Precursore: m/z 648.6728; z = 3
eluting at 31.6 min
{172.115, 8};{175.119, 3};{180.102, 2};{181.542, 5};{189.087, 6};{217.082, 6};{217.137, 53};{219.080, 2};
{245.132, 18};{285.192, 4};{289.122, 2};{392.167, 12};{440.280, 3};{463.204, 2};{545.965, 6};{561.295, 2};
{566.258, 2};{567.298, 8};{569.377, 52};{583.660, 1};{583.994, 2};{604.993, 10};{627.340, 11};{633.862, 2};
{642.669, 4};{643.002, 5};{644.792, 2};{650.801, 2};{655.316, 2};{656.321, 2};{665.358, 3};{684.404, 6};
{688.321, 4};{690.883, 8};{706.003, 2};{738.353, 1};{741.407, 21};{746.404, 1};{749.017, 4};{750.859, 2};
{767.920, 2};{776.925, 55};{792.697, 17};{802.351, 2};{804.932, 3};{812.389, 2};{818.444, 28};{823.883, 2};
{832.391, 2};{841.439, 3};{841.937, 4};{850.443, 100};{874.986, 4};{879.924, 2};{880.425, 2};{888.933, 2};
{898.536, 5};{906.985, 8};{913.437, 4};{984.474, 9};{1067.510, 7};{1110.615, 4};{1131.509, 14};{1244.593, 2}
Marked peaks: y1 +R at 175.119 | y5 at 569.377 | y5²⁺ at 285.192 | y6 +D at 684.404 | y8 +TL at 898.536 | y10 +PD at 1110.615 | y11²⁺ +R at 633.862 | y12²⁺ +N at 690.883 | y13²⁺ +T at 741.407 | y14²⁺ +A at 776.925 | y15²⁺ +M[Oxidation] at 850.443 | y15³⁺ at 567.298 | y16²⁺ +I at 906.985 | y16³⁺ at 604.993 | b2 +MI at 245.132 | b3 +M[Oxidation] at 392.167 | b4 +A at 463.204 | b12²⁺ at 688.321 | y14-H2O²⁺ at 767.920 | y15-CH4SO²⁺ at 818.444 | y15-H2O²⁺ at 841.439 | y15-NH3²⁺ at 841.937 | y16-CH4SO²⁺ at 874.986 | b8-H2O at 913.437 | a2 at 217.137 | precursor-CH4SO³⁺ at 627.340 | precursor-H2O³⁺ at 642.669 | precursor-NH3³⁺ at 643.002 | int. DT-CO at 189.087 | int. DT at 217.082 | int. M[Oxidation]A at 219.080
Proposed peptide: MIM[Oxidation]ATNRPDTLDPALLR (99%)
PTMs: oxidation on M3
Molecular formula: C82H142N24O26S2
Intensity explained: 79%
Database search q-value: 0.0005
Protein: 26S proteasome regulatory subunit 10B (PSMC6, P62333)
Location: 275-291
Species: Homo sapiens
Measured neutral mass: 1942.997 Da
Order taken from the database: P8-D9, T10-L11, P13-L16

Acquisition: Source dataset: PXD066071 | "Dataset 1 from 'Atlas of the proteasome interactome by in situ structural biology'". Biological source: Homo sapiens. Sample conditions: treatment: in situ SDA crosslinking with UV; fraction: SEC fraction 7. Peptides were generated by digestion with trypsin. Source instrument: Orbitrap Eclipse.